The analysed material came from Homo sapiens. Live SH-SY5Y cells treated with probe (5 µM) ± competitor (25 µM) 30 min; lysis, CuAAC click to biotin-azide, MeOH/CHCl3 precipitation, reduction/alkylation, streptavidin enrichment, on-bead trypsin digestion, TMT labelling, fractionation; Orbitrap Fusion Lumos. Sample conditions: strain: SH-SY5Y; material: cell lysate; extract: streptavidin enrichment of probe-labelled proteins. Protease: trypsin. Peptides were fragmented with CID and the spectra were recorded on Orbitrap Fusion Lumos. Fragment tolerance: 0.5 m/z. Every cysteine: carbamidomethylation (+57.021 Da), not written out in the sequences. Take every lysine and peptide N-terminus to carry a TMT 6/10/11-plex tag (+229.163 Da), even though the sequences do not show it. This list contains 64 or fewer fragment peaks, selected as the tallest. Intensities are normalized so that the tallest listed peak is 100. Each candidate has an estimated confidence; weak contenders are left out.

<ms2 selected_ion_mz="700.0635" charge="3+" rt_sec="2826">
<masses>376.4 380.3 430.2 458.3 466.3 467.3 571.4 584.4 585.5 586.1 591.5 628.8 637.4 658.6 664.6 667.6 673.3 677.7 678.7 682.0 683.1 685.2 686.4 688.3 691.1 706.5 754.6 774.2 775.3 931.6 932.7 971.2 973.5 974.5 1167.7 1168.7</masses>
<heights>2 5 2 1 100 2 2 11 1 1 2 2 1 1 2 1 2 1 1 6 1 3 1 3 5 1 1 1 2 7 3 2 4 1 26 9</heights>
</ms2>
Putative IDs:
1) GKDGDPPGPIDNTK - 99%
Elemental formula: C83[13C]12H155N20[15N]3O29
Calculated mass: 2097.1675 Da
Error: +0.6 ppm
Explained intensity: 77%
Bonds covered: 4 of 13
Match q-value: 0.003
Observed mass: 2097.169 Da
Order not fixed by the main ion series: G1-D3, G4-D5, G8-D11, N12-K14
Peak identities: 591.5 y(3), 973.5 y(7), 1167.7 y(9), 584.4 y(9)++, 380.3 b(3)++, 931.6 b(5), 466.3 b(5)++, 932.7 b(5) isotope, 974.5 y(7) isotope, 1168.7 y(9) isotope